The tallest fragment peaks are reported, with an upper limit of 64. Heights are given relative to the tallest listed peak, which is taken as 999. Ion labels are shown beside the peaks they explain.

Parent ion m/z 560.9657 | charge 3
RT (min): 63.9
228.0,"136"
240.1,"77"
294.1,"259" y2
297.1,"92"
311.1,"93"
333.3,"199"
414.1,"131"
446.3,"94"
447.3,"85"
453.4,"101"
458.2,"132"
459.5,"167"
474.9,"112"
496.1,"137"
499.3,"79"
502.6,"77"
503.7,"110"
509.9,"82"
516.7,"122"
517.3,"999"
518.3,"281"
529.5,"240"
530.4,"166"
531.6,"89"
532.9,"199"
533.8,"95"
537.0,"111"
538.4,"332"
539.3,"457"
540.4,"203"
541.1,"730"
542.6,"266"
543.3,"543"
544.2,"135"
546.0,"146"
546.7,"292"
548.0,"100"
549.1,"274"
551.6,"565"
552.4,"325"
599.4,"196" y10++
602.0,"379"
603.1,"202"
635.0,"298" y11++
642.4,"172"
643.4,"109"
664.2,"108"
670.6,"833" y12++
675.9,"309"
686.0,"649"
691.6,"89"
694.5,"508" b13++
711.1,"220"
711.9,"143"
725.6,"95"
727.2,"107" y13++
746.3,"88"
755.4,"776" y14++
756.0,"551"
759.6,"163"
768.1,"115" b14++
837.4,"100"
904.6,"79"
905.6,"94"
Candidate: [Carbamyl]-QGLAAHAAPREIEFK - 85%
PTMs: carbamylation on the N-terminus
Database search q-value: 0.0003
Stretches of unproven order: H6-E13

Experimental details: Organism of origin: Bacillus subtilis subsp. subtilis str. 168. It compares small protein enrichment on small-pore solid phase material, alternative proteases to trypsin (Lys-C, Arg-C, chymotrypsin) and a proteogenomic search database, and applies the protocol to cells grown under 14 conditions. Protease: trypsin. Fragmentation type: CID. Fragment m/z values are accurate only to about 0.5.